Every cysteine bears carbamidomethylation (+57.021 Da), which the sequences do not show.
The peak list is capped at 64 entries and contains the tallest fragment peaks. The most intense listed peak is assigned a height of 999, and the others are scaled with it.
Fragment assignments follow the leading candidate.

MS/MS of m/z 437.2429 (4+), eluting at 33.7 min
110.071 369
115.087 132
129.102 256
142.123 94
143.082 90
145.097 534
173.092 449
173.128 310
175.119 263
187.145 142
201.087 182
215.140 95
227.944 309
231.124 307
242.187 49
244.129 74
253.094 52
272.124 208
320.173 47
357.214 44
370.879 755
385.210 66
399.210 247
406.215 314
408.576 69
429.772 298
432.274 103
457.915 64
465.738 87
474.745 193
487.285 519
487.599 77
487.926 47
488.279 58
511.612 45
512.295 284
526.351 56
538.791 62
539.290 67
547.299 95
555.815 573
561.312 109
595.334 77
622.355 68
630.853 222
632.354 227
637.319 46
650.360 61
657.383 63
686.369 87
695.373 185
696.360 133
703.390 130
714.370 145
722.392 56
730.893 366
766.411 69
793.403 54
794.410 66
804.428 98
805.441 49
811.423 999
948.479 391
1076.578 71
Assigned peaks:
| m/z | ion |
|---|---|
| 175.119 | y1 |
| 399.210 | y3 |
| 512.295 | y4 |
| 714.370 | y5 |
| 811.423 | y6 |
| 406.215 | y6²⁺ |
| 948.479 | y7 |
| 474.745 | y7²⁺ |
| 1076.578 | y8 |
| 538.791 | y8²⁺ |
| 595.334 | y9²⁺ |
| 630.853 | y10²⁺ |
| 695.373 | y11²⁺ |
| 730.893 | y12²⁺ |
| 487.599 | y12³⁺ |
| 766.411 | y13²⁺ |
| 215.140 | b2 |
| 357.214 | b4 |
| 696.360 | y5-H2O |
| 465.738 | y7-H2O²⁺ |
| 686.369 | y11-H2O²⁺ |
| 187.145 | a2 |
| 115.087 | int(AA-CO) |
| 143.082 | int(AA) |
| 145.097 | int(TA-CO) |
| 173.092 | int(TA) |
| 201.087 | int(AE) |
| 242.187 | int(LK) |
| 244.129 | int(TAA) |
| 272.124 | int(AAE) |
| 385.210 | int(AEAL) |
| 110.071 | Imm-H |
| 539.290 | y8²⁺ iso1 |
Shortlist: {"ITAAEALKHPW(ox)ISHR": "fairly confident, 90%"}
Mods: oxidation on W11 | Bond coverage: 12 of 14 | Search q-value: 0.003 | Residues whose order the peaks leave open: I1-T2, S13-H14

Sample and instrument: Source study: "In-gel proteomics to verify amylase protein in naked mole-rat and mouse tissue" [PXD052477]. Species in the dataset: Mus musculus and Heterocephalus glaber. Digestion: trypsin. The mass spectrometer used was Orbitrap Exploris 480, with HCD as the fragmentation method.